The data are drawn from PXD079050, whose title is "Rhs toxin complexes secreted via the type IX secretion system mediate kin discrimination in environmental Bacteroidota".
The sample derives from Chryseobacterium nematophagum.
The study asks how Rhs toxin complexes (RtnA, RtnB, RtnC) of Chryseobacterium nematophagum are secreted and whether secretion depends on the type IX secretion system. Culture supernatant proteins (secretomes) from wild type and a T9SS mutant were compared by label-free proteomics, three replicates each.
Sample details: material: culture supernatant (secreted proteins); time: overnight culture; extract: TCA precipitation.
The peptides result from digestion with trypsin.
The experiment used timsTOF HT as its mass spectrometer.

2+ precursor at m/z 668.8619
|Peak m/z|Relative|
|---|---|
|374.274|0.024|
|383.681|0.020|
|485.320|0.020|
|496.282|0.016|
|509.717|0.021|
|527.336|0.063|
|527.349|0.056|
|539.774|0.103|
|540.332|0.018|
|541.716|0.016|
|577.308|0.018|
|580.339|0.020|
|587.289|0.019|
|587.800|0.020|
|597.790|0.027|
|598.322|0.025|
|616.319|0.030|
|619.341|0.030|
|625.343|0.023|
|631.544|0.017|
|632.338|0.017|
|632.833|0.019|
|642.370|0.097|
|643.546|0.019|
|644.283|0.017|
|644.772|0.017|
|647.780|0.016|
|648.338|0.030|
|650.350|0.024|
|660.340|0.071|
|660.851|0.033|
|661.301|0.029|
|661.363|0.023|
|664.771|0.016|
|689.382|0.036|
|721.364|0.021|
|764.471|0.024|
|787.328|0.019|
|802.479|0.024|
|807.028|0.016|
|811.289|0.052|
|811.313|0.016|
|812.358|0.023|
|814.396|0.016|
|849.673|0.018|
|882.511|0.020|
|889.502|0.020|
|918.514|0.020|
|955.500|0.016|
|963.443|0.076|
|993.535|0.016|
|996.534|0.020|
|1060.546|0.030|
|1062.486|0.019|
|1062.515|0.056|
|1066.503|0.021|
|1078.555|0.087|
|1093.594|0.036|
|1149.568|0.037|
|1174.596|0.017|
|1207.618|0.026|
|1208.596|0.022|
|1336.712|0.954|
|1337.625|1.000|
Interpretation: KDGFSLAEDVKK (confidence 90%)
Modified residues: none; Molecular formula: C59H97N15O20; Intensity explained: 36%; Bond coverage: 6 of 11; From protein: DNA-binding response regulator (D1631_02335, A0A3M7LH95); Organism: Chryseobacterium nematophagum; Observed mass: 1335.709 Da
Interpreted peaks:
y3	374.274
b11-17^2+	587.289
b6	648.338
prec-17^2+	660.340
y6	689.382
y7	802.479
y8	889.502
b9	963.443
b10	1062.515
y10	1093.594
prec	1336.712